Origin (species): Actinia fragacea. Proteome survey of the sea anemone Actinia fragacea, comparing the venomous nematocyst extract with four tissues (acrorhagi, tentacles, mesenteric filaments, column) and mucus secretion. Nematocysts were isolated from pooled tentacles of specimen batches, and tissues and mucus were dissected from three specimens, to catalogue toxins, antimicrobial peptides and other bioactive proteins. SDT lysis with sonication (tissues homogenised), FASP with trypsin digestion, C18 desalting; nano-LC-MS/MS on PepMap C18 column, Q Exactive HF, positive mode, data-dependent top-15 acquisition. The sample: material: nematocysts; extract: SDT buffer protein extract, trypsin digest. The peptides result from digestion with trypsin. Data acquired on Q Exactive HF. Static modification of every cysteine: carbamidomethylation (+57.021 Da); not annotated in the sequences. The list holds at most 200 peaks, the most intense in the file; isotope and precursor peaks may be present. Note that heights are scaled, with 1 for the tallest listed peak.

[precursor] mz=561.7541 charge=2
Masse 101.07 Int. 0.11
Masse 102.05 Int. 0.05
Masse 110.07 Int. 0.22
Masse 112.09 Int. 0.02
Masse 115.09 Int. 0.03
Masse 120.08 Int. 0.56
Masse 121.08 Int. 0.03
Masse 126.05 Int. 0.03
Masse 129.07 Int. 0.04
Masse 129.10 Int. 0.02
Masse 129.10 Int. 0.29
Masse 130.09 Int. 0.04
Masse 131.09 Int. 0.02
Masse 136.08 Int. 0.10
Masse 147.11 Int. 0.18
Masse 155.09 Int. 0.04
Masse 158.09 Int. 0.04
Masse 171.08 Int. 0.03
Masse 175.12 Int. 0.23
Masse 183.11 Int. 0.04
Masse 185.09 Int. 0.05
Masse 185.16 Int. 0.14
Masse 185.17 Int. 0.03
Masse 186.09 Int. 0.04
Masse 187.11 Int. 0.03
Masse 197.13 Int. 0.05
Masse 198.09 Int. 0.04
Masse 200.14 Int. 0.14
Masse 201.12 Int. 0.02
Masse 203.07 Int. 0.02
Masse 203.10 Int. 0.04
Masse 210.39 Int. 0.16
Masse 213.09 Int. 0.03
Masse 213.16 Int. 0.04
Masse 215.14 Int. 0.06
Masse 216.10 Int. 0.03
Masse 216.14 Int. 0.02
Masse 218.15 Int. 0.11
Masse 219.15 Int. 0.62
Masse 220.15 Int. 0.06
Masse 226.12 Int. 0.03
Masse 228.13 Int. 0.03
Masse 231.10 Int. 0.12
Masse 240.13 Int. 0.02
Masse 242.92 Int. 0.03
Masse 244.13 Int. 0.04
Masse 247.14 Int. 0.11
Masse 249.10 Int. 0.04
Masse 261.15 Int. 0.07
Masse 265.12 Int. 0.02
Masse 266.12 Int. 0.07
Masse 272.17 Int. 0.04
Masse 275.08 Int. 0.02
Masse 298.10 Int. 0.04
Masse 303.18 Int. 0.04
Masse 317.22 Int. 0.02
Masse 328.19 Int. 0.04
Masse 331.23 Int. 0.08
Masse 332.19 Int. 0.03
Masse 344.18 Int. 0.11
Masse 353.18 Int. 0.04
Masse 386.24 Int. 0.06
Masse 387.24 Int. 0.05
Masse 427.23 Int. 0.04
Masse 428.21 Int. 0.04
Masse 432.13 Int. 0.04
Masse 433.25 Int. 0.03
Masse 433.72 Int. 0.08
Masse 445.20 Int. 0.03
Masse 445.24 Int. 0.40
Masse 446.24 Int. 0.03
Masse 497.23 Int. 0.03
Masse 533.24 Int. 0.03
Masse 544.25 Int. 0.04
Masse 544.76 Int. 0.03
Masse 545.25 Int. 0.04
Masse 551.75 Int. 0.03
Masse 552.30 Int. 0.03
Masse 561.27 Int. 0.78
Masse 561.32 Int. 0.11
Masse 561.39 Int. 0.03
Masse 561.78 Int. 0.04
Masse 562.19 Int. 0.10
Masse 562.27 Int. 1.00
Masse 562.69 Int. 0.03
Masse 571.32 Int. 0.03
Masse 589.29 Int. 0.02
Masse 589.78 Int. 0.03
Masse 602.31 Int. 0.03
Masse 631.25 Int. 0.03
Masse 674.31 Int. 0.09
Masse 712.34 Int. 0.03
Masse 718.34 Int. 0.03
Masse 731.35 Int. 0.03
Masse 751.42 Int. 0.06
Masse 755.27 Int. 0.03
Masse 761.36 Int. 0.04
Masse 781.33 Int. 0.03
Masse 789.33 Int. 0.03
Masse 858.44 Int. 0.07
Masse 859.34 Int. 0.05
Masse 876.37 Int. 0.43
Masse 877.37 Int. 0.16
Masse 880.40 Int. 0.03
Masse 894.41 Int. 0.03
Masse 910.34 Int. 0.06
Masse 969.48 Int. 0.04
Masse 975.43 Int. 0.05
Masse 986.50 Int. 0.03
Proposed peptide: FVSDNDPSNK [0.90]
Calculated monoisotopic mass: 1121.4989 Da; Share of listed intensity explained: 35%; Bonds covered: 7 of 9; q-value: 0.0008; Protein: Tolloid-like protein 2 (LOC116299020, A0A6P8I6B2)
Peak annotations:
mz,ion
120.08,imm F
121.08,imm F 13C
129.10,y1-18
130.09,y1-17
147.11,y1
219.15,a2
220.15,a2 13C
244.13,y2-17
247.14,b2
261.15,y2
427.23,y4-18
428.21,y4-17
432.13,int. SDND
445.24,y4
446.24,y4 13C
674.31,y6
789.33,y7
859.34,y8-17
876.37,y8
877.37,y8 13C
975.43,y9